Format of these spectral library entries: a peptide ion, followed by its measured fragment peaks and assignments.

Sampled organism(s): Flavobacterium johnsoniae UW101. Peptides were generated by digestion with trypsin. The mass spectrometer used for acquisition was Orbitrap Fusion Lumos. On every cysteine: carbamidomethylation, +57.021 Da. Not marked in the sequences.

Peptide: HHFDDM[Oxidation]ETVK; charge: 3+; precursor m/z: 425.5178
120.08 640 F immonium
129.10 515 y1-H2O
130.09 574 y1-NH3
138.07 68 b2++
147.11 647 y1
173.13 155
175.12 75
202.11 132
213.09 67 internal-ET-H2O
225.10 65
231.10 72 internal-ET
233.12 86
246.18 166 y2
247.13 159 a2
258.10 484
269.11 360 b4++
275.12 999 b2
285.13 84 internal-HF
317.62 120 b5-H2O++
326.63 393 b5++
347.23 251 y3
368.14 96
391.14 65 b6-H2O++
398.18 65
400.16 69 internal-HFD
404.18 270 b3-H2O
408.19 114
422.19 82 b3
458.26 188 y4-H2O
465.18 79
476.27 215 y4
515.19 144 b8++
537.22 142 b4
559.31 103 y5-CH4SO
623.30 66 y5
634.23 63 b5-H2O
652.24 343 b5
674.33 122 y6-CH4SO
735.28 65 b6-CH4SO
799.28 77 b6
Confidence: almost certain